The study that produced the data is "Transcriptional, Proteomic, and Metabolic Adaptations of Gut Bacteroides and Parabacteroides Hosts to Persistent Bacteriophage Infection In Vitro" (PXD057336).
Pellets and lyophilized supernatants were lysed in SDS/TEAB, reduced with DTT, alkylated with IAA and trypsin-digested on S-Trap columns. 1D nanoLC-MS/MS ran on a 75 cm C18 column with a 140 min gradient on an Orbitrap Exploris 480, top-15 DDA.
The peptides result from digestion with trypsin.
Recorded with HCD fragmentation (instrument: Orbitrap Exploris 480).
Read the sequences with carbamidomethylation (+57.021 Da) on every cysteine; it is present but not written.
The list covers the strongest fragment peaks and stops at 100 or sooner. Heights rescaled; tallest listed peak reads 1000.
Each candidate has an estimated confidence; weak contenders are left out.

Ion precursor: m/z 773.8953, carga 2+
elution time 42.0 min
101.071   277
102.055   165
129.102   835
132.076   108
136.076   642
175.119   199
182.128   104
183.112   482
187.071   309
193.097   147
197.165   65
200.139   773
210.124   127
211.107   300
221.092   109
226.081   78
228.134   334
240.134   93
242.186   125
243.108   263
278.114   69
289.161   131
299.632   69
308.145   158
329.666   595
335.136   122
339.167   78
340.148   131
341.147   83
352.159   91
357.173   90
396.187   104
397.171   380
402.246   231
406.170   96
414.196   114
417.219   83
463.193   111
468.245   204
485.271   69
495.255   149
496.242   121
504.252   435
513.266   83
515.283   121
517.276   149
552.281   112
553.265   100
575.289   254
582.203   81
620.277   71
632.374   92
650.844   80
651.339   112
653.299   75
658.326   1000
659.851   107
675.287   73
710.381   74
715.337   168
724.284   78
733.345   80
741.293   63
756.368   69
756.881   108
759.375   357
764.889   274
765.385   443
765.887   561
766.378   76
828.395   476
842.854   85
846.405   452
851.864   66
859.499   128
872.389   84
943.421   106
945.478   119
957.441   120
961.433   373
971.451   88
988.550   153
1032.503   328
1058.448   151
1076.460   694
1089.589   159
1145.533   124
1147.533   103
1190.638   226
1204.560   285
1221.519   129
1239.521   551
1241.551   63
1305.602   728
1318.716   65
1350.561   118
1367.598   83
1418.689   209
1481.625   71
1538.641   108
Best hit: KLTGDSSNNIDLNR [very strong]
PTMs: none; Molecular formula: C62H107N21O25; Monoisotopic mass: 1545.7747 Da; Bond coverage: 10 of 13; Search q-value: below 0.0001; Order taken from the database: S7-I10
Ion assignments:
* 175.119 = y1
* 242.186 = b2
* 289.161 = y2
* 402.246 = y3
* 515.283 = b5
* 517.276 = y4
* 653.299 = y12²⁺
* 764.889 = p-H2O²⁺
* 765.385 = p-NH3²⁺
* 765.887 = p-NH3²⁺ isotope
* 945.478 = y8
* 1032.503 = y9
* 1145.533 = b11
* 1147.533 = y10
* 1204.560 = y11
* 1305.602 = y12
* 1418.689 = y13